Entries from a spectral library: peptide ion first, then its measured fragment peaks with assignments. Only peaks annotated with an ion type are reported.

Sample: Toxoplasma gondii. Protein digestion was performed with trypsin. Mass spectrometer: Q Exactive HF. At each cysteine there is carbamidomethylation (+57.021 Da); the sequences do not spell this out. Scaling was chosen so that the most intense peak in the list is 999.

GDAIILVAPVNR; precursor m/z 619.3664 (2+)
mz:86.097, height:999, label:immonium L/I; mz:175.119, height:223, label:y1; mz:244.093, height:582, label:b3; mz:329.182, height:227, label:a4; mz:357.179, height:599, label:b4
mz:468.255, height:146, label:y4-NH3; mz:470.264, height:260, label:b5; mz:485.283, height:515, label:y4; mz:556.320, height:674, label:y5; mz:655.389, height:945, label:y6
mz:768.468, height:969, label:y7; mz:881.547, height:667, label:y8
Confidence in the match: 99%

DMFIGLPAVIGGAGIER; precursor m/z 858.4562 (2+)
mz:120.081, height:71, label:immonium F; mz:175.118, height:22, label:y1; mz:215.139, height:25, label:int IE-CO; mz:219.079, height:49, label:a2; mz:243.134, height:46, label:int IE
mz:247.074, height:156, label:b2; mz:268.164, height:25, label:int GLP; mz:279.115, height:25, label:int MF; mz:318.181, height:30, label:int FIG; mz:392.198, height:19, label:int MFI
mz:394.142, height:117, label:b3; mz:474.268, height:17, label:y4; mz:507.227, height:18, label:b4; mz:520.296, height:24, label:y11++; mz:528.274, height:18, label:y5-NH3
mz:536.253, height:35, label:a5; mz:564.248, height:123, label:b5; mz:602.328, height:29, label:y6; mz:649.336, height:19, label:a6; mz:659.343, height:95, label:y7
mz:677.336, height:40, label:b6; mz:772.430, height:114, label:y8; mz:871.494, height:35, label:y9; mz:942.536, height:30, label:y10; mz:1022.556, height:24, label:y11-NH3
mz:1039.586, height:999, label:y11; mz:1152.672, height:50, label:y12; mz:1209.691, height:290, label:y13; mz:1322.781, height:47, label:y14
Confidence in the match: 90%

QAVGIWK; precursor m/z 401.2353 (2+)
mz:72.081, height:590, label:immonium V; mz:84.045, height:75, label:immonium Q-NH3; mz:84.081, height:129, label:immonium K-NH3; mz:86.097, height:999, label:immonium L/I; mz:101.071, height:46, label:a1
mz:129.102, height:163, label:y1-H2O; mz:130.086, height:158, label:y1-NH3; mz:147.113, height:289, label:y1; mz:159.091, height:241, label:immonium W; mz:172.108, height:68, label:a2
mz:182.092, height:81, label:b2-H2O; mz:183.076, height:45, label:b2-NH3; mz:282.144, height:69, label:b3-NH3; mz:316.166, height:85, label:y2-NH3; mz:333.192, height:297, label:y2
mz:338.182, height:139, label:b4-H2O; mz:339.169, height:61, label:b4-NH3; mz:392.229, height:333, label:prec-H2O++; mz:451.264, height:152, label:b5-H2O; mz:503.297, height:311, label:y4
mz:602.363, height:68, label:y5
Confidence in the match: 90%

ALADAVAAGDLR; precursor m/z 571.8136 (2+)
mz:86.097, height:579, label:immonium L/I; mz:157.133, height:845, label:a2; mz:185.128, height:597, label:b2; mz:258.108, height:179, label:int ADA; mz:288.202, height:874, label:y2
mz:357.176, height:127, label:int ADAV; mz:371.193, height:151, label:b4; mz:442.231, height:136, label:b5; mz:531.285, height:363, label:y5; mz:602.324, height:999, label:y6
mz:701.391, height:449, label:y7; mz:772.424, height:311, label:y8; mz:887.446, height:311, label:y9; mz:958.484, height:439, label:y10
Confidence in the match: 99%